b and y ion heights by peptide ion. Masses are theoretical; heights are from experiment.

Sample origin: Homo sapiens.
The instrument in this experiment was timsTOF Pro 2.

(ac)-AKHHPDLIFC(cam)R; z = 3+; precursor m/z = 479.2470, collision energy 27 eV
242.150	171	b2
258.638	83	b4²⁺
335.150	101	y2
364.677	143	b6²⁺
379.209	97	b3
412.210	147	y6²⁺
421.219	406	b7²⁺
460.737	136	y7²⁺
477.761	184	b8²⁺
482.218	999	y3
516.268	325	b4
529.266	81	y8²⁺
551.296	112	b9²⁺
595.302	351	y4
597.795	145	y9²⁺
661.843	156	y10²⁺
708.386	650	y5
728.347	149	b6
823.413	154	y6
841.432	123	b7
920.466	305	y7
1057.525	22	y8

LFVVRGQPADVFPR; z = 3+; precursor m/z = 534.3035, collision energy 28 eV
518.309	809	y4
633.336	833	y5
670.875	975	y12²⁺
672.419	999	b6
744.410	238	y13²⁺
800.478	262	b7
801.425	262	y7

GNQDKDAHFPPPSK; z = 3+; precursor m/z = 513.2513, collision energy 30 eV
234.145	760	y2
331.198	310	y3
336.689	155	y6²⁺
405.219	366	y7²⁺
428.250	619	y4
433.691	774	b8²⁺
440.737	999	y8²⁺
507.225	647	b9²⁺
525.303	830	y5
562.298	141	y10²⁺
604.278	859	b11²⁺
619.812	450	y11²⁺
658.279	324	b6
729.316	915	b7
866.375	310	b8
1013.444	183	b9

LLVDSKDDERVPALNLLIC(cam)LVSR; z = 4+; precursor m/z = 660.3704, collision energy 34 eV
227.175	972	b2
317.671	588	y5²⁺
361.219	315	y3
474.303	999	y4
586.301	370	b10²⁺
634.334	821	y5
635.836	274	b11²⁺
636.379	479	y11²⁺
719.880	698	b13²⁺
747.418	137	y6
833.444	301	b15²⁺
860.502	424	y7
889.986	274	b16²⁺
1157.115	561	y20²⁺
1270.664	301	b11

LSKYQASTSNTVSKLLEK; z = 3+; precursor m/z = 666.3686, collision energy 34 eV
329.218	522	b3
492.282	677	b4
502.324	133	y4
516.308	300	y9²⁺
559.824	810	y10²⁺
591.293	843	b11²⁺
620.340	366	b5
630.419	300	y5
653.864	744	y12²⁺
689.383	500	y13²⁺
691.377	500	b6
717.451	843	y6
748.391	278	b14²⁺
753.412	688	y14²⁺
778.409	255	b7
816.519	455	y7
834.944	999	y15²⁺
898.991	400	y16²⁺
917.567	111	y8
942.507	255	y17²⁺
1031.609	522	y9
1219.689	222	y11
1377.758	411	y13

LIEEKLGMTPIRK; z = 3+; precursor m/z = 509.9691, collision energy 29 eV
416.298	227	y3
458.276	360	y8²⁺
513.351	999	y4
522.323	679	y9²⁺
613.356	113	b5
614.398	443	y5
651.366	412	y11²⁺
707.908	113	y12²⁺
745.439	721	y6
802.460	412	y7
914.502	258	b8
915.544	587	y8
1043.639	113	y9

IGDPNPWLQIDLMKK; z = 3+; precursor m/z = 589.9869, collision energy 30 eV
383.193	118	b4
497.235	322	b5
519.332	440	y4
587.836	999	y9²⁺
594.288	107	b6
634.359	161	y5
636.363	269	y10²⁺
741.911	483	y12²⁺
780.367	494	b7
875.502	398	y7
988.586	118	y8

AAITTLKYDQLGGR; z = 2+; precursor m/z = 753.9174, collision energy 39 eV
256.166	741	b3
289.162	651	y3
357.213	151	b4
402.246	363	y4
458.261	379	b5
530.305	651	y5
571.345	439	b6
645.331	363	y6
808.395	999	y7
862.503	575	b8
936.490	726	y8
977.530	318	b9
1049.574	923	y9
1150.621	726	y10
1251.669	166	y11
1364.753	318	y12

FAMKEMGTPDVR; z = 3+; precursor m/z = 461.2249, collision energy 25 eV
243.637	999	y4²⁺
274.187	827	y2
322.672	258	y6²⁺
350.153	430	b3
389.214	247	y3
398.180	269	b7²⁺
486.267	537	y4
582.281	247	y10²⁺
587.315	107	y5
607.291	107	b5
617.800	387	y11²⁺
644.336	322	y6
738.331	612	b6
775.377	859	y7
795.353	258	b7
896.400	129	b8
904.419	580	y8